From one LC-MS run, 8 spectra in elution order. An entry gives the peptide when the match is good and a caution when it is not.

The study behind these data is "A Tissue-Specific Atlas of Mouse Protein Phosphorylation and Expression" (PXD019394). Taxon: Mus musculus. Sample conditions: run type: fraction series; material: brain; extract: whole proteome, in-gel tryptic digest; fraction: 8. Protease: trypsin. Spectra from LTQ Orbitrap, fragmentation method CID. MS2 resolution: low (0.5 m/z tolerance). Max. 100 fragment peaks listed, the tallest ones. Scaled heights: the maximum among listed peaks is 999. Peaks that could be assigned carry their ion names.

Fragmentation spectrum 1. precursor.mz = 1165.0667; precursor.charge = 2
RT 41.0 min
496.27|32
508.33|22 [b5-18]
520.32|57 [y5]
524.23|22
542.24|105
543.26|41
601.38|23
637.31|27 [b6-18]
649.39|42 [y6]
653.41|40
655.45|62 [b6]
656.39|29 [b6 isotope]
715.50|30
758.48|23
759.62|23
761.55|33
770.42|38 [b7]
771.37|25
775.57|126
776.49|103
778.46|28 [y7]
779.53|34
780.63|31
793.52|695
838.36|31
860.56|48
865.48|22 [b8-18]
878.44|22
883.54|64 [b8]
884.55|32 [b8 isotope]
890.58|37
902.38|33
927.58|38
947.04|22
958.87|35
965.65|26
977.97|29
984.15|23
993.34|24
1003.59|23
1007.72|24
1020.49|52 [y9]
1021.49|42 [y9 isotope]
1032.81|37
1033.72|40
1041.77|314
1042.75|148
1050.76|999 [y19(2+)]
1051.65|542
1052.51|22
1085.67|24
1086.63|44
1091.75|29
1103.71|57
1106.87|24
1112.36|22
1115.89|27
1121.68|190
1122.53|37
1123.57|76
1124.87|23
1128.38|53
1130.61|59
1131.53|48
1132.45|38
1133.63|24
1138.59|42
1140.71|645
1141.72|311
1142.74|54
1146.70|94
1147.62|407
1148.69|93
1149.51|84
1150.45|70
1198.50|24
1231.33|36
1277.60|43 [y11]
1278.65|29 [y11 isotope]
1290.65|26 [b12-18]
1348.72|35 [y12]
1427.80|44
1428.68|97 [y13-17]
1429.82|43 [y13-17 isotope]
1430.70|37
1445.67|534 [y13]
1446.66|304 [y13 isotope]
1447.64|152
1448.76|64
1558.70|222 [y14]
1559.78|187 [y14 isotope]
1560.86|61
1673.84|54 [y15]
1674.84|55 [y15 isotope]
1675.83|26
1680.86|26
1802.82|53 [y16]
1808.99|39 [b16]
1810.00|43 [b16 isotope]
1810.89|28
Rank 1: VEPSLEDLPAKENQEETGNTK with an M+1 precursor
Assignment confidence: very strong, 98%
Explained intensity: 35%
Bond coverage: 11 of 20
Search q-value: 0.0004
Measured neutral mass: 2328.119 Da (M+1 peak)
Order not shown by the fragments: V1-E2, P3-L5, K11-E12, N13-Q14, T17-K21

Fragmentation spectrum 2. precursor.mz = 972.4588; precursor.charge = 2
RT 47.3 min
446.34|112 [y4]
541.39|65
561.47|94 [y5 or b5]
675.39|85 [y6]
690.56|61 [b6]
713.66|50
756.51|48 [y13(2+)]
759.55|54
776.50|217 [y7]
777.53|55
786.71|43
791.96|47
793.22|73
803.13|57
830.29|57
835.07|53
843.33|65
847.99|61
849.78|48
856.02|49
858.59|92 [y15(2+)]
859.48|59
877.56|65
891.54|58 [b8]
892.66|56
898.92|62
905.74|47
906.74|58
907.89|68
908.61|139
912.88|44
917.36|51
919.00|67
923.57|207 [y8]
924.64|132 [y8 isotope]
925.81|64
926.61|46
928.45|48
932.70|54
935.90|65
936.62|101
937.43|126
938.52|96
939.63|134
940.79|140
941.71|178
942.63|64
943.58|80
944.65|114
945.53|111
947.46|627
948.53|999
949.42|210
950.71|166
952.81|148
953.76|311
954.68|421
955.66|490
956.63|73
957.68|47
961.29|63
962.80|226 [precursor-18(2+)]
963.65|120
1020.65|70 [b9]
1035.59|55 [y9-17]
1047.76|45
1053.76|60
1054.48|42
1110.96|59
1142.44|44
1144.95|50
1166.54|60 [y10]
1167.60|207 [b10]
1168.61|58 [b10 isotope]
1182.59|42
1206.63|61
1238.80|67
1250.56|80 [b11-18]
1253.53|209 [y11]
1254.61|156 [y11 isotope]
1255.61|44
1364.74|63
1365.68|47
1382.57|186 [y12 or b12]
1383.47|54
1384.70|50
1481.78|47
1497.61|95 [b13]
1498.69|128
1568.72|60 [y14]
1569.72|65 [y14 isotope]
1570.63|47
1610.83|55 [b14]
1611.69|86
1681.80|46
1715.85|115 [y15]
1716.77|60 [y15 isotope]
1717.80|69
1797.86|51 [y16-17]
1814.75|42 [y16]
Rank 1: KVFGEESNEFTNDLGEK with an M+1 precursor
Assignment confidence: very strong, 99%
Explained intensity: 28%
Bond coverage: 12 of 16
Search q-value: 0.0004
Measured neutral mass: 1942.903 Da (M+1 peak)
Order not shown by the fragments: N12-D13, G15-K17

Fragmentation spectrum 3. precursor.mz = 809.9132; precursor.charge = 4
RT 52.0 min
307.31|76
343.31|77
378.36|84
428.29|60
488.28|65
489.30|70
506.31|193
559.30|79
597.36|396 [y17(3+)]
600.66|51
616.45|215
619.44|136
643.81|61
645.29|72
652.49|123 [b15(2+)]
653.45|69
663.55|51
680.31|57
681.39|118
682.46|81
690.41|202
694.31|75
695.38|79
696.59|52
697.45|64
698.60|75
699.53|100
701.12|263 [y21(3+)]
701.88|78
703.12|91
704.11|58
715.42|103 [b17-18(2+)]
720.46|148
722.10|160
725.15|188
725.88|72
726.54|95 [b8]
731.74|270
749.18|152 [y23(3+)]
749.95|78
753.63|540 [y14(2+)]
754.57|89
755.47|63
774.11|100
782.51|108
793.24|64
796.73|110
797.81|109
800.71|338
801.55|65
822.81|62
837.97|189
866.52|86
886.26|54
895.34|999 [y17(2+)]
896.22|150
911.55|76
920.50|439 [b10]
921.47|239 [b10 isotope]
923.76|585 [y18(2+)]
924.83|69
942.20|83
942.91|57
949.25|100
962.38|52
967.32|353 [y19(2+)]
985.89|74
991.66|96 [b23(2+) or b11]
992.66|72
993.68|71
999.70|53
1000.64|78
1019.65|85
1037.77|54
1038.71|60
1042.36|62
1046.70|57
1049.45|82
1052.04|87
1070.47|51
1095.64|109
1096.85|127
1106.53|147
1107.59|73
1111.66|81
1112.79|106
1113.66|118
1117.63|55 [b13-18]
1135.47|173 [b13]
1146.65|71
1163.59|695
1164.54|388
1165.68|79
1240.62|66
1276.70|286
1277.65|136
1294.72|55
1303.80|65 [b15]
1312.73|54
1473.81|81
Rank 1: VALAGGPC(cam)PPASGPASGPVSGPPVERPPLATDEK with an M+1 precursor
Assignment confidence: very weak, 30%
Measured neutral mass: 3235.624 Da (M+1 peak)

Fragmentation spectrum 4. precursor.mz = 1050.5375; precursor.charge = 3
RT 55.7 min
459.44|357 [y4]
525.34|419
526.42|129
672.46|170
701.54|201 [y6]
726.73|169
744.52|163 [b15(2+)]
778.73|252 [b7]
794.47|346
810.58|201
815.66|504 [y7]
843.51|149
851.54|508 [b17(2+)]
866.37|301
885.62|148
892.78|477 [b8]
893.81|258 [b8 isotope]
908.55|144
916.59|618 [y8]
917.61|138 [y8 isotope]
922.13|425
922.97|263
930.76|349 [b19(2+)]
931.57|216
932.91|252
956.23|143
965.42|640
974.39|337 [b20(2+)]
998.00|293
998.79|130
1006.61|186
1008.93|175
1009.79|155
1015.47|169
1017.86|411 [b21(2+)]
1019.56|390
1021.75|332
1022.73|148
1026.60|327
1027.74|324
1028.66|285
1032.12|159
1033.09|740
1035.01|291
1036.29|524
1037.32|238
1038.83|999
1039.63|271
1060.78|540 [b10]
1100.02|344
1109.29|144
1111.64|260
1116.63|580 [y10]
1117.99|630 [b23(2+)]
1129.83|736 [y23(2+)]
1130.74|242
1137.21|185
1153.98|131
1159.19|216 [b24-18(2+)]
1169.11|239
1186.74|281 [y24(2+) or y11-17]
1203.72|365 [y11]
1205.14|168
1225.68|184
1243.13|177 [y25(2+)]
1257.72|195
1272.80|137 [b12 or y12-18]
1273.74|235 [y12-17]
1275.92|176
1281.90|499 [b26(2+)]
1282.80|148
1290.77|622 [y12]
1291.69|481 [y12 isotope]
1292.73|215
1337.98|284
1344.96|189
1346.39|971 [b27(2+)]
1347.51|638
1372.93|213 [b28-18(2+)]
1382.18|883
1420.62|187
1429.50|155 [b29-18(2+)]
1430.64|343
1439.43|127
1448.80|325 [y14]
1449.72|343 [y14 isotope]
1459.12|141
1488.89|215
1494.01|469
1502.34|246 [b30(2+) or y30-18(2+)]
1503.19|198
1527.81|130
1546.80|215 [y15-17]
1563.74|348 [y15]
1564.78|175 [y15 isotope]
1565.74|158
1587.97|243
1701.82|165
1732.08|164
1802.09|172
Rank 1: KPTPIQLNPAPDGSAVN(deam)GTSSAETNLEALQK
Assignment confidence: strong, 95%
Explained intensity: 43%
Bond coverage: 15 of 30
Measured neutral mass: 3148.591 Da
Order not shown by the fragments: K1-Q6, P9-A10, P11-A15, G18-T19, A22-E23, A28-K31

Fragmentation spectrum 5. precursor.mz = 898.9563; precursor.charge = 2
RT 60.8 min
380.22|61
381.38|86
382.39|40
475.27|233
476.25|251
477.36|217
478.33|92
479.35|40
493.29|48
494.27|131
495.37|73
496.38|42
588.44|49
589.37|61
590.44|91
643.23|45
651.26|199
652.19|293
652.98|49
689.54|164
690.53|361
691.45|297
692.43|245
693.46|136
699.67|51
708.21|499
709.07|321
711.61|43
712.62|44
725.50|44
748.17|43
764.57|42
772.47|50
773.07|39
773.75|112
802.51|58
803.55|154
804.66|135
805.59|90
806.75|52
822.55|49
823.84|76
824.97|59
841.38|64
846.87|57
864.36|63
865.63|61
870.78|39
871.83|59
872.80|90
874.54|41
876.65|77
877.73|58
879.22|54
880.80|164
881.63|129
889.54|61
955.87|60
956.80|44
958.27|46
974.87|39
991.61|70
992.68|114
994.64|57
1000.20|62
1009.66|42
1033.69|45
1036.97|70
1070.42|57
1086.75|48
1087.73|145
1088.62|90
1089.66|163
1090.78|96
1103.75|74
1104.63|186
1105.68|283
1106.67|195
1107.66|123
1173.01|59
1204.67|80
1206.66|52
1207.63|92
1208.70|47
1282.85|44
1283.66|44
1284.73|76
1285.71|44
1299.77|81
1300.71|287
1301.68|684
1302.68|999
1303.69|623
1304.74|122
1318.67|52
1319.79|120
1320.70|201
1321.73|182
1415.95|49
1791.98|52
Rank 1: unknown
Measured neutral mass: 1795.898 Da

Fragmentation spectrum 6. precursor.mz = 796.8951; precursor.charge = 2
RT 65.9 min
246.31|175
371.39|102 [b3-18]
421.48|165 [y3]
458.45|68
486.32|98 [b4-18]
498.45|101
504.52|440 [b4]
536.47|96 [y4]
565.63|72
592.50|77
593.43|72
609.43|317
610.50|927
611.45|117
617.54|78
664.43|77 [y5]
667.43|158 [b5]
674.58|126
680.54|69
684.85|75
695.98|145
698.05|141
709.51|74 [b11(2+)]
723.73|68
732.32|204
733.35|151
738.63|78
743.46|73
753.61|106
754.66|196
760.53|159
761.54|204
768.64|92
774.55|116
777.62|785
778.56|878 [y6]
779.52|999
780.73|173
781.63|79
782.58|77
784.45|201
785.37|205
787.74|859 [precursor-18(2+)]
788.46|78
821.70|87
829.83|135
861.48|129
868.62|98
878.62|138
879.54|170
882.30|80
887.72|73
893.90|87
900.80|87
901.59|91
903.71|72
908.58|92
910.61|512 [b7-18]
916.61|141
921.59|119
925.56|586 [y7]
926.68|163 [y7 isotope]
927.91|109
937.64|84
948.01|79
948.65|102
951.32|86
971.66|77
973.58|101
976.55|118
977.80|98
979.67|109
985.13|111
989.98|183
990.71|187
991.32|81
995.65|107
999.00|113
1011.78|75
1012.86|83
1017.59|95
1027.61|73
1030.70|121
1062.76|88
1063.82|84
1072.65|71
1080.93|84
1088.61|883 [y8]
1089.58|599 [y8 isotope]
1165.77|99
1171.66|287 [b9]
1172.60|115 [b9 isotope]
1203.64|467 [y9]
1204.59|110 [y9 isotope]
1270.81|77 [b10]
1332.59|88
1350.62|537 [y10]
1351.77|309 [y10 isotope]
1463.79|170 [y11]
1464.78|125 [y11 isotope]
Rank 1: KLFDYFNQDVFR with an M+1 precursor
Assignment confidence: very strong, 99%
Explained intensity: 42%
Bond coverage: 11 of 11
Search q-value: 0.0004
Measured neutral mass: 1591.776 Da (M+1 peak)
Order not shown by the fragments: none

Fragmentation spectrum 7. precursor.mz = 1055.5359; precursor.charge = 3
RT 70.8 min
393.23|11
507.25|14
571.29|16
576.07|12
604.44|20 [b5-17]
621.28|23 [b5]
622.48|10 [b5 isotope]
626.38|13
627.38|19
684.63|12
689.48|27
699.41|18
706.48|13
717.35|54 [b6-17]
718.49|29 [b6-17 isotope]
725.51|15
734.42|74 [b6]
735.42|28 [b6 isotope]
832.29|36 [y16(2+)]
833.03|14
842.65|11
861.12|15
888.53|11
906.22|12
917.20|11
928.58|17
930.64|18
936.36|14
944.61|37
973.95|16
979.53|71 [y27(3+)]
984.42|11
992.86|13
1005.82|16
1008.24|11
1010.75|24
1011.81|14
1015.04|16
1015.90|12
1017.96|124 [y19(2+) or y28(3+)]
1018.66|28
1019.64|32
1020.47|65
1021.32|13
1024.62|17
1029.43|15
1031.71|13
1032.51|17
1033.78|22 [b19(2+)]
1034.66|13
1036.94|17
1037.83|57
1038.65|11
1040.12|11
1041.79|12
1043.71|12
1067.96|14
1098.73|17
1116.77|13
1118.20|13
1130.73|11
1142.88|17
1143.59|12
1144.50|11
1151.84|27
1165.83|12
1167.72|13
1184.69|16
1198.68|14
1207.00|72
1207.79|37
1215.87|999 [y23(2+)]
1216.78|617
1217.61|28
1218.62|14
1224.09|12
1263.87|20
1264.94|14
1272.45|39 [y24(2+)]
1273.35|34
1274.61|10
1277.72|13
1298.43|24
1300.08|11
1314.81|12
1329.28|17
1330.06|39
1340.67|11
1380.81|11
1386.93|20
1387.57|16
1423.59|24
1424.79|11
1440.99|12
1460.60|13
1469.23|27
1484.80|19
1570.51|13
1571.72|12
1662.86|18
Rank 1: LDYDNIPTVVFSHPPIGTVGLTEDEAVHK with an M+1 precursor
Assignment confidence: weak, 55%
Measured neutral mass: 3163.586 Da (M+1 peak)

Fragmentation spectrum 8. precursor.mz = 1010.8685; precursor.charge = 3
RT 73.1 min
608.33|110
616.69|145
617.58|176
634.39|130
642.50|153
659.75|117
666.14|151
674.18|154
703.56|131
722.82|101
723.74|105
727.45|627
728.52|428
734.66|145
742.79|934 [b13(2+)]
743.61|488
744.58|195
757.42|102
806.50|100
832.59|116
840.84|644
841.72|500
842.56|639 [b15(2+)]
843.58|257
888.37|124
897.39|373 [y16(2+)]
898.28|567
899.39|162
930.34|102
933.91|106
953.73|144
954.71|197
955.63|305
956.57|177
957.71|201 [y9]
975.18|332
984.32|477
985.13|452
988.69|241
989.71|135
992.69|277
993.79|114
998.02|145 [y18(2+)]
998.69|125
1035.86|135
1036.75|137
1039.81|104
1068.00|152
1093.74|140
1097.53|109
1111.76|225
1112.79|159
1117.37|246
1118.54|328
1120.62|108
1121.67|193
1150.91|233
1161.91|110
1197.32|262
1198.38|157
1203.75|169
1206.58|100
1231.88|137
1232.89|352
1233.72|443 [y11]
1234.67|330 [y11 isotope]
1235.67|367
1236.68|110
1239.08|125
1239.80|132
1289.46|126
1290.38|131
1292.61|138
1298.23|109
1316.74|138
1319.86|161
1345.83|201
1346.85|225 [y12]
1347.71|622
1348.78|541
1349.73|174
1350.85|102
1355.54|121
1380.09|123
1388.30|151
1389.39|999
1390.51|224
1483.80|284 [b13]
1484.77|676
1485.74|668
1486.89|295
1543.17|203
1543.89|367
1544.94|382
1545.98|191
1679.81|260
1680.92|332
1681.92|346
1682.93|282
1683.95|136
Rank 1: MPKPINVRVTTMDAELEFAIRPNTTGK with an M+1 precursor
Assignment confidence: very weak, 25%
Alternative assignments: MPKPINVRVTTMDAELEFAIRPN(deam)TTGK [very weak, 10%]; MPKPIN(deam)VRVTTMDAELEFAIRPNTTGK [very weak, 5%]
Measured neutral mass: 3029.584 Da (M+1 peak)